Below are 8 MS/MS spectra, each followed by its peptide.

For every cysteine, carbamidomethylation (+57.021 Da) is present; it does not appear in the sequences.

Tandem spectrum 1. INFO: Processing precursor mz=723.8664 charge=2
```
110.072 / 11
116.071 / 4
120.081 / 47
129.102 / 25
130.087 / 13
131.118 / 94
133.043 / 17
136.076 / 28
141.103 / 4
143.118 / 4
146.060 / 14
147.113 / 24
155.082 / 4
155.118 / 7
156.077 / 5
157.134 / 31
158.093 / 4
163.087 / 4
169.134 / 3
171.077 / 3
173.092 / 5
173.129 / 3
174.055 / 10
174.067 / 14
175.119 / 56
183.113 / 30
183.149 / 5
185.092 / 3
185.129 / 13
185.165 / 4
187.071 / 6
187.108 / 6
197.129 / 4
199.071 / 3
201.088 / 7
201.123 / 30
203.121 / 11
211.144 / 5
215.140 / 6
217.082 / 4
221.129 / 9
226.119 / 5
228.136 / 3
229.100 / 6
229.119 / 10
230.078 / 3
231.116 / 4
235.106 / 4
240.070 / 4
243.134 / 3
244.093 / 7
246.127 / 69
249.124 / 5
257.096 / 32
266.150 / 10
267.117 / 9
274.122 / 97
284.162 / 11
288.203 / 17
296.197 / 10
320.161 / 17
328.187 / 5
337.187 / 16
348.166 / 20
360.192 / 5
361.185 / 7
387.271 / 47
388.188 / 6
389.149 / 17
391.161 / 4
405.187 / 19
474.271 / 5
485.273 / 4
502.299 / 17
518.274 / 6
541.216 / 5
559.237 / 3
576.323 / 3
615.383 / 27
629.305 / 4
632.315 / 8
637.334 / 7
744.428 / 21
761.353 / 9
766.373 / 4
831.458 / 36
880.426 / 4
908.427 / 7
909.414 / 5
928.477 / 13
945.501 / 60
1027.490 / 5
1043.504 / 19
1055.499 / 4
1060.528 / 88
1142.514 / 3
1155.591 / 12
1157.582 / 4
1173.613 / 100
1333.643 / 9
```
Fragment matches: 175.12 y1, 288.20 y2, 387.27 y3, 502.30 y4, 615.38 y5, 744.43 y6, 831.46 y7, 945.50 y8, 1060.53 y9, 1173.61 y10, 1333.64 y11, 274.12 b2, 158.09 y1-NH3, 485.27 y4-NH3, 928.48 y8-NH3, 1043.50 y9-NH3, 1155.59 y10-H2O, 1142.51 b10-NH3, 246.13 a2, 199.07 internal SE-H2O, 201.12 internal LD-CO, 215.14 internal EL-CO, 217.08 internal SE, 229.12 internal LD, 230.08 internal DN, 243.13 internal EL, 328.19 internal LDV, 389.15 internal CLD, 133.04 immonium C(cam)
Candidate: LCLDNSELDVLR
Posterior probability: 99%
Other candidates: none
Intensity explained: 51%; Backbone bonds with an ion: 11 of 11; Precursor neutral mass: 1445.718 Da; Residues the ladder does not order: none

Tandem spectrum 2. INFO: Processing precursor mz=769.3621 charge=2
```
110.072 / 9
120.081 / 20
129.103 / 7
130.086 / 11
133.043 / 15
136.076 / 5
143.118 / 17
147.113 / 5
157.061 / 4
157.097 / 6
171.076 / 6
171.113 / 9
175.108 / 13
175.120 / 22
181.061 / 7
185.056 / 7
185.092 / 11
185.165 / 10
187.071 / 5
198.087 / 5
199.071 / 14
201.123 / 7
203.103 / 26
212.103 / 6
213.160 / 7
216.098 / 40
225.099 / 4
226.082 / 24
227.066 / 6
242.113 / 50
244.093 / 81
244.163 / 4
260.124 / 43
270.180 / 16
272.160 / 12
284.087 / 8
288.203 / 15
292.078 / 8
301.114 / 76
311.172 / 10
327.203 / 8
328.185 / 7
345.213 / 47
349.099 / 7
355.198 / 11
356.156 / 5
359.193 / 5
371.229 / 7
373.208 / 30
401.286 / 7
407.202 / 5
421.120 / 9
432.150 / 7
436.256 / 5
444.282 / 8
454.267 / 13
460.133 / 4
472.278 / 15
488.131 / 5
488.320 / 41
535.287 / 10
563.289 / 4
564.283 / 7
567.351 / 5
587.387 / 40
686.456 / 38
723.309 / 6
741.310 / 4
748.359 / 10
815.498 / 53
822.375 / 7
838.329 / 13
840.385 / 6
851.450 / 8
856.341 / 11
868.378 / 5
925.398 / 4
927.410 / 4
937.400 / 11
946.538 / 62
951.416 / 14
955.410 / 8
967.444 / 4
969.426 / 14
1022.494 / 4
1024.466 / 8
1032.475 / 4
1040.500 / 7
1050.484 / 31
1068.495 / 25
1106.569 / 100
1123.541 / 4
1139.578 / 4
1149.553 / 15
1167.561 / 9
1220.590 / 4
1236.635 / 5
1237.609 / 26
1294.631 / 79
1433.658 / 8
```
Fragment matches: 175.12 y1, 288.20 y2, 401.29 y3, 488.32 y4, 587.39 y5, 686.46 y6, 815.50 y7, 946.54 y8, 1106.57 y9, 1237.61 y10, 1294.63 y11, 244.09 b2, 301.11 b3, 432.15 b4, 1220.59 y10-NH3, 226.08 b2-H2O, 227.07 b2-NH3, 284.09 b3-NH3, 216.10 a2, 187.07 internal EG, 201.12 internal SI, 292.08 internal MC, 328.19 internal EVV, 349.10 internal GMC, 421.12 internal CME, 133.04 immonium C(cam)
Candidate: NEGMCMEVVSILR
Posterior probability: 99%
Other candidates: none
Intensity explained: 50%; Backbone bonds with an ion: 11 of 12; Precursor neutral mass: 1536.710 Da; Residues the ladder does not order: N1-E2

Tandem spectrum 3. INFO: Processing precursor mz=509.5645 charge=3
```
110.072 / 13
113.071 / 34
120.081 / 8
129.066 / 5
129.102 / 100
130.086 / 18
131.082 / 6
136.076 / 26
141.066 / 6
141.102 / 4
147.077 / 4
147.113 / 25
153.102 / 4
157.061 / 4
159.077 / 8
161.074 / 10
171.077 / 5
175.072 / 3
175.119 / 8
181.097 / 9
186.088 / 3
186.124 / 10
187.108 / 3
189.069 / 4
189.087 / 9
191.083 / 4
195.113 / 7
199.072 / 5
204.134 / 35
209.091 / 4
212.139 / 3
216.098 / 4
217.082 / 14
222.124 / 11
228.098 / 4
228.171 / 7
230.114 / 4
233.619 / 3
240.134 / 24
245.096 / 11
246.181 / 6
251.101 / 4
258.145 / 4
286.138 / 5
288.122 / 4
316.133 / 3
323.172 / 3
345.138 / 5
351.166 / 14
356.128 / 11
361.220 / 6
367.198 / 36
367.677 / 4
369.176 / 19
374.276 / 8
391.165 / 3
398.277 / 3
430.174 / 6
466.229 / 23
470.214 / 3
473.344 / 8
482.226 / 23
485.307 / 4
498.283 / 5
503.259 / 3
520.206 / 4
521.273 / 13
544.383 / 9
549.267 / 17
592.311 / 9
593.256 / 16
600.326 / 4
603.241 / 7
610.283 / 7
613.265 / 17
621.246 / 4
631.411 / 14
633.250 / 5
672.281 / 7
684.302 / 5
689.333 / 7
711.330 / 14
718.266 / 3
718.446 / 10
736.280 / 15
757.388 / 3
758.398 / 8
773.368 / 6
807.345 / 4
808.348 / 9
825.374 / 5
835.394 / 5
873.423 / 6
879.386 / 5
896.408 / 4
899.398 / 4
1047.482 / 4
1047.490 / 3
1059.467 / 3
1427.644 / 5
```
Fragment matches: 147.11 y1, 204.13 y2, 367.20 y3, 482.23 y4, 610.28 y5, 711.33 y6, 825.37 y7, 896.41 y8, 258.15 b2, 129.10 y1-H2O, 130.09 y1-NH3, 186.12 y2-H2O, 187.11 y2-NH3, 593.26 y5-NH3, 808.35 y7-NH3, 879.39 y8-NH3, 240.13 b2-H2O, 369.18 b3-H2O, 466.23 b4-H2O, 233.62 b4-H2O++, 613.27 b5-H2O, 684.30 b6-H2O, 899.40 b8-H2O, 316.13 internal PM(+15.99)A, 345.14 internal TQD, 430.17 internal PM(+15.99)AN, 136.08 immonium Y
Candidate: EKEPM(+15.99)ANTQDYGK
Posterior probability: 99%
Other candidates: none
Intensity explained: 48%; Backbone bonds with an ion: 9 of 12; Precursor neutral mass: 1525.672 Da; Residues the ladder does not order: E1-K2, E3-M5

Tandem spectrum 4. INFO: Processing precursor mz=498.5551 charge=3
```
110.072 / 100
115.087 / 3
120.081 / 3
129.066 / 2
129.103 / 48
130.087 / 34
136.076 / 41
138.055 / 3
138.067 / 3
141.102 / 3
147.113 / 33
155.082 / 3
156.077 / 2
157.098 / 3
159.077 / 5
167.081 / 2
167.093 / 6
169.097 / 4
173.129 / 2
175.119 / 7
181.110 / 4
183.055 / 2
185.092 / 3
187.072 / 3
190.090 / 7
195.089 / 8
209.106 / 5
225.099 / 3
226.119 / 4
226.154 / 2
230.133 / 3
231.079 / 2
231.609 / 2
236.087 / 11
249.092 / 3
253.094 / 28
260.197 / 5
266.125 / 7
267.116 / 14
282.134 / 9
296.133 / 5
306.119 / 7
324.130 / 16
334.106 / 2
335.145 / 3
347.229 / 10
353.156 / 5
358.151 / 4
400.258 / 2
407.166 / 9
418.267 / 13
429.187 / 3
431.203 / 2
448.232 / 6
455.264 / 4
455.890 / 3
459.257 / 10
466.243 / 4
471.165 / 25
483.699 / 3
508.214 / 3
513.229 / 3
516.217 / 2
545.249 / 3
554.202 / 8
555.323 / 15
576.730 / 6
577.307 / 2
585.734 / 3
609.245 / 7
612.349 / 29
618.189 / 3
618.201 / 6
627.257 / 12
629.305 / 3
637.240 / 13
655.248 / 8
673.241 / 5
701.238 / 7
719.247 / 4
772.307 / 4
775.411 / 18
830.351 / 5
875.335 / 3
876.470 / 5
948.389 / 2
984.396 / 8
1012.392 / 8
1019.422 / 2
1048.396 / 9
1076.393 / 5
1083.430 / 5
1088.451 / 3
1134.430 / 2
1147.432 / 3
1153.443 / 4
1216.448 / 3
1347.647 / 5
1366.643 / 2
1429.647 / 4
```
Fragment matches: 147.11 y1, 260.20 y2, 347.23 y3, 418.27 y4, 555.32 y5, 612.35 y6, 775.41 y7, 253.09 b2, 324.13 b3, 471.17 b4, 236.09 b4++, 618.20 b5, 719.25 b6, 1076.39 b9, 1147.43 b10, 129.10 y1-H2O, 130.09 y1-NH3, 400.26 y4-H2O, 306.12 b3-H2O, 407.17 b4-CH4SO, 554.20 b5-CH4SO, 655.25 b6-CH4SO, 701.24 b6-H2O, 875.34 b8-CH4SO, 1012.39 b9-CH4SO, 1083.43 b10-CH4SO, 1216.45 b11-H2O, 225.10 a2, 296.13 a3, 1048.40 a9, 159.08 internal AS, 167.09 internal GH-CO, 187.07 internal DA, 195.09 internal GH, 231.08 internal M(+15.99)T-H2O, 249.09 internal M(+15.99)T, 266.13 internal GHA, 334.11 internal DAM(+15.99), 353.16 internal GHAS, 358.15 internal YGH, 429.19 internal YGHA, 110.07 immonium H, 136.08 immonium Y
Candidate: HDAM(+15.99)M(+15.99)TYGHASLK
Posterior probability: 99%
Other candidates: none
Intensity explained: 70%; Backbone bonds with an ion: 11 of 12; Precursor neutral mass: 1492.643 Da; Residues the ladder does not order: H1-D2

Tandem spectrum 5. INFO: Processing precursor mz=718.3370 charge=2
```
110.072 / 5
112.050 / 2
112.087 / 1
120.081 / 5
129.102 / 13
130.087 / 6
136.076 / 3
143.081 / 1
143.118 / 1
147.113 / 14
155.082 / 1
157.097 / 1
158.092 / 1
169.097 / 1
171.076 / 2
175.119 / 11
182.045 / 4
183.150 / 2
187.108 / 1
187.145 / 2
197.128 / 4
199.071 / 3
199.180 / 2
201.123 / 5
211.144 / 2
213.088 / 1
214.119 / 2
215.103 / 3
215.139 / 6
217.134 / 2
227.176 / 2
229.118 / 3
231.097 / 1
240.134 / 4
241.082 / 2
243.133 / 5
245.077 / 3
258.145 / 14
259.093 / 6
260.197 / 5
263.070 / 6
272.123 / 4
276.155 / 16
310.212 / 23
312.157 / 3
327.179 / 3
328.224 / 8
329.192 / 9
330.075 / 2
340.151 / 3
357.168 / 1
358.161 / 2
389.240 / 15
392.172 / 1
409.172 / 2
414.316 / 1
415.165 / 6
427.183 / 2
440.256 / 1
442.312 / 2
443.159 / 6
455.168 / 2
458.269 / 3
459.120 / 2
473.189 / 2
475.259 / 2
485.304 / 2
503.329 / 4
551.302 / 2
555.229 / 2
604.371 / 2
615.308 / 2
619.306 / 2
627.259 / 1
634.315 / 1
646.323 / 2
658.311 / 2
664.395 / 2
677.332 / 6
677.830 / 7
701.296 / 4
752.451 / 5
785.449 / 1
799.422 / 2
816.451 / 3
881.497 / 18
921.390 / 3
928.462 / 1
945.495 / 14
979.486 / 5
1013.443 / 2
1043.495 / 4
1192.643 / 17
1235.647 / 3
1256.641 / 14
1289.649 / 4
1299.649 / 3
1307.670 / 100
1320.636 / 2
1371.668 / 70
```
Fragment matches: 175.12 y1, 329.19 y3, 816.45 y7, 945.50 y8, 1320.64 y11, 263.07 b2, 158.09 y1-NH3, 615.31 y5-NH3, 752.45 y7-CH4SO, 799.42 y7-NH3, 881.50 y8-CH4SO, 928.46 y8-NH3, 1043.50 y9-NH3, 1256.64 y11-CH4SO, 199.07 b2-CH4SO, 312.16 b3-CH4SO, 427.18 b4-CH4SO, 627.26 b6-CH4SO, 112.09 immonium R-NH3
Candidate: DM(+15.99)IDEALM(+15.99)RPGR
Posterior probability: 90%
Other candidates: none
Intensity explained: 17%; Backbone bonds with an ion: 6 of 11; Precursor neutral mass: 1434.659 Da; Residues the ladder does not order: I3-D4, A6-R9, P10-G11

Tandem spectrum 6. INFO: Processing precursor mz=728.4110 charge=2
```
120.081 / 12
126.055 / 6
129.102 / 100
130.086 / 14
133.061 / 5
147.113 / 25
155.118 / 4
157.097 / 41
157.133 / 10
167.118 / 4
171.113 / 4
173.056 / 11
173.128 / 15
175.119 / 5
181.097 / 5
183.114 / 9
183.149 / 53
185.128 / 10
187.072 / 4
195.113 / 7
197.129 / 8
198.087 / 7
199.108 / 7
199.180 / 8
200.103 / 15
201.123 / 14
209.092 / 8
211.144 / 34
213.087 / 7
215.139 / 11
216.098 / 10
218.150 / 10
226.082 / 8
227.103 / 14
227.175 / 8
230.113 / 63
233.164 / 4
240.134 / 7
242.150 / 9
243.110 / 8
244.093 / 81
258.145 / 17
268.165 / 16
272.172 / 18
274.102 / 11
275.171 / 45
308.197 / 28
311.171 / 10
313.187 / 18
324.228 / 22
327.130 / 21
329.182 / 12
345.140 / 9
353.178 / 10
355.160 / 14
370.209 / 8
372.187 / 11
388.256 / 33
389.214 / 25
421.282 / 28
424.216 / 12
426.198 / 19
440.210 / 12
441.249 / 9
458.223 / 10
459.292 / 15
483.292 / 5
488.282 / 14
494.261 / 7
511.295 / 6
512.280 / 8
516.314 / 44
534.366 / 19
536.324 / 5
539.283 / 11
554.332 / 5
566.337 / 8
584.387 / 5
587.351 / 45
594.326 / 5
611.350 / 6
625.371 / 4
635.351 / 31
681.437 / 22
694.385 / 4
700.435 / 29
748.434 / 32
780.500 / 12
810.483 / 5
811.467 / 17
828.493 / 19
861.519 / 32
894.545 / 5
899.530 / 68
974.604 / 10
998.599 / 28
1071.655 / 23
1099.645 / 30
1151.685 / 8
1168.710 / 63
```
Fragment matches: 147.11 y1, 218.15 y2, 275.17 y3, 388.26 y4, 459.29 y5, 516.31 y6, 587.35 y7, 700.44 y8, 828.49 y9, 899.53 y10, 998.60 y11, 1099.65 y12, 173.06 b2, 244.09 b3, 458.22 b5, 129.10 y1-H2O, 130.09 y1-NH3, 201.12 y2-NH3, 258.15 y3-NH3, 811.47 y9-NH3, 226.08 b3-H2O, 440.21 b5-H2O, 539.28 b6-H2O, 216.10 a3, 200.10 internal AGA, 242.15 internal LAG, 313.19 internal AQL, 370.21 internal QLAG
Candidate: GDALTVAQLAGALGAK
Posterior probability: 99%
Other candidates: none
Intensity explained: 43%; Backbone bonds with an ion: 14 of 15; Precursor neutral mass: 1454.807 Da; Residues the ladder does not order: G1-D2

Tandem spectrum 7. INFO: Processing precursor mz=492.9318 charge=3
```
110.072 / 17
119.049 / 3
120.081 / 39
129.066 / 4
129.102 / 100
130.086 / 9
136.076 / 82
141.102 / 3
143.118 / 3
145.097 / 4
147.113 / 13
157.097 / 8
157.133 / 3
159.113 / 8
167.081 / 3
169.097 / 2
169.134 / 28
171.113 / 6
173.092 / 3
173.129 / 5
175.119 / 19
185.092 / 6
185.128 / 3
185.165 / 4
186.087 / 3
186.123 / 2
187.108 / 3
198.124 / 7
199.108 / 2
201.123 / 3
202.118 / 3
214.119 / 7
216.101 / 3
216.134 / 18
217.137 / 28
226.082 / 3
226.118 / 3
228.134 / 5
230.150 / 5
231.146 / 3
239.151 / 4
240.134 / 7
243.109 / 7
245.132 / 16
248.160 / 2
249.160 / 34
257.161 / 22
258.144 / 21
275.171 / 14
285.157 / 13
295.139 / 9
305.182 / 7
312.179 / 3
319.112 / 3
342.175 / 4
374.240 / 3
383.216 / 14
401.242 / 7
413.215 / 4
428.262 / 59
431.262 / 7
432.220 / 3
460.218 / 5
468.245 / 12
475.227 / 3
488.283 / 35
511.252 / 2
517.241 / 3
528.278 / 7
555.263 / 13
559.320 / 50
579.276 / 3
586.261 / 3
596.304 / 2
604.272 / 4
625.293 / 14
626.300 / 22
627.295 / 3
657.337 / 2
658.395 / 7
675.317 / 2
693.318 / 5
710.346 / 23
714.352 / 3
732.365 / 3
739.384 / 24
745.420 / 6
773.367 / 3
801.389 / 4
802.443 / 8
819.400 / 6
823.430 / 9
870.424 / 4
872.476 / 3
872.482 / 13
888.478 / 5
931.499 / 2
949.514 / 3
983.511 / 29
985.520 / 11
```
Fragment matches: 147.11 y1, 275.17 y2, 374.24 y3, 431.26 y4, 488.28 y5, 559.32 y6, 658.40 y7, 745.42 y8, 802.44 y9, 949.51 y10, 216.13 b2, 157.10 b3++, 528.28 b5, 732.37 b7, 819.40 b8, 129.10 y1-H2O, 130.09 y1-NH3, 257.16 y2-H2O, 258.14 y2-NH3, 931.50 y10-H2O, 198.12 b2-H2O, 199.11 b2-NH3, 511.25 b5-NH3, 657.34 b6-H2O, 714.35 b7-H2O, 801.39 b8-H2O, 186.09 internal AGG, 214.12 internal GGV, 228.13 internal VAG, 285.16 internal GVQ, 342.18 internal GGVQ, 460.22 internal PSQF, 517.24 internal PSQFG, 604.27 internal PSQFGS, 120.08 immonium F
Candidate: SKPSQFGSVAGGVQK
Posterior probability: 99%
Other candidates: none
Intensity explained: 41%; Backbone bonds with an ion: 12 of 14; Precursor neutral mass: 1475.774 Da; Residues the ladder does not order: S1-K2, S4-Q5

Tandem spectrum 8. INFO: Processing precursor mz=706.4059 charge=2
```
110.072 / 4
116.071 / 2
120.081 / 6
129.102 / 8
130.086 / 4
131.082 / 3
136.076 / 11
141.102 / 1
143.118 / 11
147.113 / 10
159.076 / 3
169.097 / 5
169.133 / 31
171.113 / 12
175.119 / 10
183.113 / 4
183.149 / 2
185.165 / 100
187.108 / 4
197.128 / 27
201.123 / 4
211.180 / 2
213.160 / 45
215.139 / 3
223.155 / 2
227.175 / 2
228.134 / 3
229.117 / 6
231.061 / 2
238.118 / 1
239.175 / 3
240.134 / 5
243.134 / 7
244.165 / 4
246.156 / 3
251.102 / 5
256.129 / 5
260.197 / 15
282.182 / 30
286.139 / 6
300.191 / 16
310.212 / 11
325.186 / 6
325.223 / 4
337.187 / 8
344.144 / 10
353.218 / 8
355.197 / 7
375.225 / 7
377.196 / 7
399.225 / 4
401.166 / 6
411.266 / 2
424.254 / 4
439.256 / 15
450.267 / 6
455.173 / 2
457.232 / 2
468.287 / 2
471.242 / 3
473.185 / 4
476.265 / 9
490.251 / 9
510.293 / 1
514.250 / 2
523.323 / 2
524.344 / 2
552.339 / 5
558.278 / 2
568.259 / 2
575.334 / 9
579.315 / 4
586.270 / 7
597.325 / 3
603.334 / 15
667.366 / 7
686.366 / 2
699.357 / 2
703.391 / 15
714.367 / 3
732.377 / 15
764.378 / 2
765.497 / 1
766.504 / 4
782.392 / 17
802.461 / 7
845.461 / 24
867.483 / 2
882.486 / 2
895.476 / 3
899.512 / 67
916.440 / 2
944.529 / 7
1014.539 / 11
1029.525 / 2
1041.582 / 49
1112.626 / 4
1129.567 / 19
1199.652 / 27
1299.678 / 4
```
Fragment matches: 147.11 y1, 260.20 y2, 375.23 y3, 490.25 y4, 603.33 y5, 732.38 y6, 845.46 y7, 944.53 y8, 1041.58 y9, 1112.63 y10, 1199.65 y11, 213.16 b2, 300.19 b3, 129.10 y1-H2O, 130.09 y1-NH3, 714.37 y6-H2O, 282.18 b3-H2O, 353.22 b4-H2O, 450.27 b5-H2O, 185.17 a2, 131.08 internal SA-CO, 141.10 internal AP-CO, 159.08 internal SA, 169.10 internal AP, 169.13 internal PV-CO, 187.11 internal VS, 197.13 internal PV, 201.12 internal LD-CO, 215.14 internal IE-CO, 229.12 internal LD, 231.06 internal DD, 238.12 internal SAP-H2O, 243.13 internal IE, 256.13 internal SAP, 310.21 internal PVI, 344.14 internal LDD, 355.20 internal VSAP, 439.26 internal PVIE, 457.23 internal LDDL, 471.24 internal IELD, 473.19 internal ELDD, 552.34 internal PVIEL, 667.37 internal PVIELD
Candidate: IVSAPVIELDDLK
Posterior probability: 99%
Other candidates: none
Intensity explained: 62%; Backbone bonds with an ion: 11 of 12; Precursor neutral mass: 1410.797 Da; Residues the ladder does not order: I1-V2

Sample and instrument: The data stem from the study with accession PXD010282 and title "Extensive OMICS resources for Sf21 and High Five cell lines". The study covers Spodoptera frugiperda and Trichoplusia ni. Digestion enzyme: trypsin. Multiply charged fragments may be listed at their singly charged m/z, since the data were charge-deconvoluted.